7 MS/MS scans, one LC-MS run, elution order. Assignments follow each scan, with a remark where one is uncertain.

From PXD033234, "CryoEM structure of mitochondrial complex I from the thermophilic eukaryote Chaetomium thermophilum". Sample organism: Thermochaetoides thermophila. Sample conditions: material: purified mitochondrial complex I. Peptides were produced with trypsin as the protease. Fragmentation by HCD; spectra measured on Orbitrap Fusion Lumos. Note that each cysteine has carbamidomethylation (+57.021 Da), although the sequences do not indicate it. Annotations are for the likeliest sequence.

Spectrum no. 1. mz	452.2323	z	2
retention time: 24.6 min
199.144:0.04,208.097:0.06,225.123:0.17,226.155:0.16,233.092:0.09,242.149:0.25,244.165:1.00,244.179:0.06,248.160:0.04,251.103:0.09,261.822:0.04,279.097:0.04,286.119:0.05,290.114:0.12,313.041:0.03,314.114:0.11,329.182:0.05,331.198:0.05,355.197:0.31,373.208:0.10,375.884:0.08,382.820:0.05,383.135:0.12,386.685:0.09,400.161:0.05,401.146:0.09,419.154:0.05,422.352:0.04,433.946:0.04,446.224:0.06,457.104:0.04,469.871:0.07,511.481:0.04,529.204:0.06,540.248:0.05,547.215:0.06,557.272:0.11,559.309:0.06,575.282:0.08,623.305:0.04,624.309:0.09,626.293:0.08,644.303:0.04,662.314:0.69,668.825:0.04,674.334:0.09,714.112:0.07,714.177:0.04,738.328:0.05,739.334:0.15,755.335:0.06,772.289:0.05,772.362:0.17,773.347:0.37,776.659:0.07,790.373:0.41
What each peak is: none
Plausible peptides: no peptide assigned

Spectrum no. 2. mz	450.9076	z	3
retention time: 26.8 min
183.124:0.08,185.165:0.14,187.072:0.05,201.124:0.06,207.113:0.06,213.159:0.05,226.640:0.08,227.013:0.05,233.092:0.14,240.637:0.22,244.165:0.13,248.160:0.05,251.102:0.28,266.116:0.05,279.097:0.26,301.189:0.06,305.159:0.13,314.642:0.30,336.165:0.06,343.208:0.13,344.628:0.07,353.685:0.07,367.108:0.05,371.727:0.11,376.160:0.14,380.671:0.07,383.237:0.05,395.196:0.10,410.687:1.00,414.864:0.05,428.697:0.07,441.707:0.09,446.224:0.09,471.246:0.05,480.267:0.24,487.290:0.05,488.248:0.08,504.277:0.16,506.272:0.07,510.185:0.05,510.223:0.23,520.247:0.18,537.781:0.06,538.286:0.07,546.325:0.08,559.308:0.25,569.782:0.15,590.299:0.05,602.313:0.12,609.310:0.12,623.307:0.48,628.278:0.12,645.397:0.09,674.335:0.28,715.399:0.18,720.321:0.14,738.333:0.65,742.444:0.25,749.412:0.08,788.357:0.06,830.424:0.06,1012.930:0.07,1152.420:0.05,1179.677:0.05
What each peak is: none
Plausible peptides: no reliable match

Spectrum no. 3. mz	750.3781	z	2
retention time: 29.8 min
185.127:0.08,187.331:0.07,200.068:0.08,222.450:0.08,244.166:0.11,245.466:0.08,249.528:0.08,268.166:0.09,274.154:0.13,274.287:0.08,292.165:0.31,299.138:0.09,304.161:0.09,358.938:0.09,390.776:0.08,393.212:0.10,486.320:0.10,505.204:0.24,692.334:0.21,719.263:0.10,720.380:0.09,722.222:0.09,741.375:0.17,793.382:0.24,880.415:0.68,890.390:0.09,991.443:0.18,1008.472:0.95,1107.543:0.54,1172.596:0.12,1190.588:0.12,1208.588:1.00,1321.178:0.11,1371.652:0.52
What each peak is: {"y(12)": 1107.543, "y(13)": 1208.588, "b(2)": 292.165, "b(3)": 393.212, "y(13)-H2O": 1190.588, "b(2)-H2O": 274.154, "parent-H2O(2+)": 741.375}
Plausible peptides:
1. YKTAPNTFGAGGSTK - 55%

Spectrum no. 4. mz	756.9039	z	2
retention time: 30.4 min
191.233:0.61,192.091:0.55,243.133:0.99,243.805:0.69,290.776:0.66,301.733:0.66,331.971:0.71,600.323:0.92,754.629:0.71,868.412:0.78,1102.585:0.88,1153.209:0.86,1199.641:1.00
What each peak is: {"y(10)": 1102.585, "y(11)": 1199.641, "y(11)(2+)": 600.323, "b(2)": 243.133}
Plausible peptides:
1. LEAPSSAQVQNLQK - 60%

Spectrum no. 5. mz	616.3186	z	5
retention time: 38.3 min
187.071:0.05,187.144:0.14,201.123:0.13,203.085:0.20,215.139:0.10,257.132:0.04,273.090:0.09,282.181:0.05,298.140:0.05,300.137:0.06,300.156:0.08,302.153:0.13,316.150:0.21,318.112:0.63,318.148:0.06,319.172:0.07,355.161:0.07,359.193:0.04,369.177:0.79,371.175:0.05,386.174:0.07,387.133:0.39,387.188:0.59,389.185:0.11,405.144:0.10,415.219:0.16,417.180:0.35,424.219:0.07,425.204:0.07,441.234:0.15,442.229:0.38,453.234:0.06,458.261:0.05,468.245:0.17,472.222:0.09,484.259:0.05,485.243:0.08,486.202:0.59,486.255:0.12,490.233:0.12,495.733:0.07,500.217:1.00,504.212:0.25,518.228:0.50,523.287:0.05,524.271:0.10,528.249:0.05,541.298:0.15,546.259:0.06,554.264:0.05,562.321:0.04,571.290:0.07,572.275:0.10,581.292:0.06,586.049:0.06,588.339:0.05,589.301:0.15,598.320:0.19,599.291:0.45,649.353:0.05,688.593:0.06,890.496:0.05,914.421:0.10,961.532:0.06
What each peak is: none
Plausible peptides: not identified

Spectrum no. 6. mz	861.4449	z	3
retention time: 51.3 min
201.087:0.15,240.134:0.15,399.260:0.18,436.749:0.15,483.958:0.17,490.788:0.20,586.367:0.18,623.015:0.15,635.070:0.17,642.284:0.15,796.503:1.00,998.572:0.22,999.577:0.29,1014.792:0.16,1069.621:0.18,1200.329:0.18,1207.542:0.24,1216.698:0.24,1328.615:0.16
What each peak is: none
Plausible peptides: unidentified

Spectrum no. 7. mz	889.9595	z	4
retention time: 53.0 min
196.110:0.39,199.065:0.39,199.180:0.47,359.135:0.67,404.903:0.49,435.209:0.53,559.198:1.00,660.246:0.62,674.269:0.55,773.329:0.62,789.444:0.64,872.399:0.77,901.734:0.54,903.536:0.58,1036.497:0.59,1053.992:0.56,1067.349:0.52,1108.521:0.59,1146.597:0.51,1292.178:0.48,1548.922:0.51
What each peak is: none
Plausible peptides: unidentified